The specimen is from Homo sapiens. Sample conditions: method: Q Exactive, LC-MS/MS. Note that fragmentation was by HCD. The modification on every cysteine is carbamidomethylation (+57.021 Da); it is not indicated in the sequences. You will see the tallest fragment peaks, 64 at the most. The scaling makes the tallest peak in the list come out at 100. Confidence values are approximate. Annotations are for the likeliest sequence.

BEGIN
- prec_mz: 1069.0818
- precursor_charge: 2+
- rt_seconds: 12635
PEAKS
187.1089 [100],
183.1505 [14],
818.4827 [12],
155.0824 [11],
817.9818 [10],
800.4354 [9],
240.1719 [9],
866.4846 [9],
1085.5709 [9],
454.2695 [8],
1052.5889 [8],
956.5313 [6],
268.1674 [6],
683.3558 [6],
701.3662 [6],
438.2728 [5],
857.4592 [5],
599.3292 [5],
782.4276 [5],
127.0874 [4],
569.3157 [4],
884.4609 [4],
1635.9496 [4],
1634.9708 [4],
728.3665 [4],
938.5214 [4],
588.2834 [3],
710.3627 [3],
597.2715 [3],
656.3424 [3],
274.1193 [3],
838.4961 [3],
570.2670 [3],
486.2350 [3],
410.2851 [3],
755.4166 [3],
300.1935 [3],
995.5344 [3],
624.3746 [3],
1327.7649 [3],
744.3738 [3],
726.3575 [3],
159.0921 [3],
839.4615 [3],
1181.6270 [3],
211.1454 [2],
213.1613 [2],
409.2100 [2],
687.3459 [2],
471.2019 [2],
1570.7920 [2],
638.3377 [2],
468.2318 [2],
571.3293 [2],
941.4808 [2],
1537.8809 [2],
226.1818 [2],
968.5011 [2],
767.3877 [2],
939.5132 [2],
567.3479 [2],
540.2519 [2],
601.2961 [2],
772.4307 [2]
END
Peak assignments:
187.11  y2 +PA
454.27  y5 +GPI
567.35  y6 +I
624.37  y7 +G
755.42  y8 +M
1052.59  y11 +PSI
1181.63  y12 +E
213.16  b2 +IV
300.19  b3 +S
701.37  b6 +WSQ
800.44  b7 +V
857.46  b8 +G
956.53  b9 +V
1085.57  b10 +E
1570.79  b15
683.36  b6-H2O
782.43  b7-H2O
938.52  b9-H2O
127.09  GP-CO internal
155.08  GP internal
183.15  PI-CO internal
211.15  PI internal
268.17  IGP internal
274.12  SW internal
599.33  PSIMGI internal
159.09  imm. W
Match: IVSWSQVGVEPSIMGIGPIPA
Confidence in the match: 99%
PTMs: none
Elemental formula: C98H157N23O28S
Calculated mass: 2136.1289 Da
Share of listed intensity explained: 63%
Cleavages seen: 12 of 20
Protein: Acetyl-CoA acetyltransferase, cytosolic (ACAT2, Q9BWD1)
Residues: 280-300
Observed mass: 2136.149 Da